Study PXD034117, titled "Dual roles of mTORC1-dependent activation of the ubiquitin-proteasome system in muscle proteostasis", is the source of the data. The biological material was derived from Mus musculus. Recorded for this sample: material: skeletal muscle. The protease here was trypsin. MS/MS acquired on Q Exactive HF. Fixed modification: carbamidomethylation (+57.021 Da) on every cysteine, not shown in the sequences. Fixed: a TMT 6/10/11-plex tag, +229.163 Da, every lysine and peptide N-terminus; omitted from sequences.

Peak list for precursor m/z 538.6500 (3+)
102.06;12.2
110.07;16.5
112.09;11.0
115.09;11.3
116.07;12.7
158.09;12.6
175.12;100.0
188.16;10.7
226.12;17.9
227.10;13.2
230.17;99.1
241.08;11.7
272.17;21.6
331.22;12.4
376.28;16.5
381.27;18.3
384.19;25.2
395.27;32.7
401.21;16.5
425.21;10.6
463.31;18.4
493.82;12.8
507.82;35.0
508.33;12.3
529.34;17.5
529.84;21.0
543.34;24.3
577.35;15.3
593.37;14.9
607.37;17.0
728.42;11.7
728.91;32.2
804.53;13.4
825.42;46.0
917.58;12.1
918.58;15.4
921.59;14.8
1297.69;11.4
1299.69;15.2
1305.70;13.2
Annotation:
y1 +R: 175.12
y3 +PE: 401.21
y7: 825.42
b1 +T: 331.22
b3²⁺ +TK: 395.27
b5²⁺ +PQ: 507.82
b6²⁺ +A: 543.34
b7²⁺ +Q: 607.37
y1-NH3: 158.09
y3-NH3: 384.19
int(PQAQ): 425.21
Imm-E: 102.06
Imm-R-NH3: 112.09
intact tag: 230.17
Top hit: TTKPQAQPER
Posterior probability: 0.90
Could also be: none
Mods: only the fixed ones; Precursor error: -1.3 ppm; Backbone bonds with an ion: 6 of 9; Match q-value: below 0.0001; Precursor neutral mass: 1612.928 Da